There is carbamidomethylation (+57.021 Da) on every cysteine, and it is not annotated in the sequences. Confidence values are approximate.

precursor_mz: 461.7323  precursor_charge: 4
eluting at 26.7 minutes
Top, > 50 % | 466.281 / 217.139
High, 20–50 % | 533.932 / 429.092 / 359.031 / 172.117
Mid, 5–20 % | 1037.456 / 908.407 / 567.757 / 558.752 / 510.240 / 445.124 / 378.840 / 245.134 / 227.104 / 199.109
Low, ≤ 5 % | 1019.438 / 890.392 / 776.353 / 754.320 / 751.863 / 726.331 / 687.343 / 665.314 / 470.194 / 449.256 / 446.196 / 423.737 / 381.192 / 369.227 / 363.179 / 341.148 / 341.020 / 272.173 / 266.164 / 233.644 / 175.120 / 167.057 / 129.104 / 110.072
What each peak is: y1 +R (175.120), y2 +P (272.173), y3 +P (369.227), y4 +P (466.281), y4(2+) (233.644), y7(2+) +HKD (423.737), y11(2+) (687.343), y12(2+) +E (751.863), y13(3+) +P (533.932), b2 +MI (245.134), y4-NH3 (449.256), a2 (217.139), PE-CO internal (199.109), PE internal (227.104), HK internal (266.164), PEN internal (341.148), HKD internal (381.192), PENE internal (470.194), PENEFH internal (754.320), imm H (110.072)
Assignment: MIPENEFHHKDPPPR
Certainty: high
Modified residues: none
Calculated mass: 1842.8835 Da
Cleavages seen: 8 of 14
Protein: THO complex subunit 2 (THOC2, Q8NI27)
Protein positions: 1180-1194
Species: Homo sapiens

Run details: Biological source: Homo sapiens. Precursors were fragmented using HCD.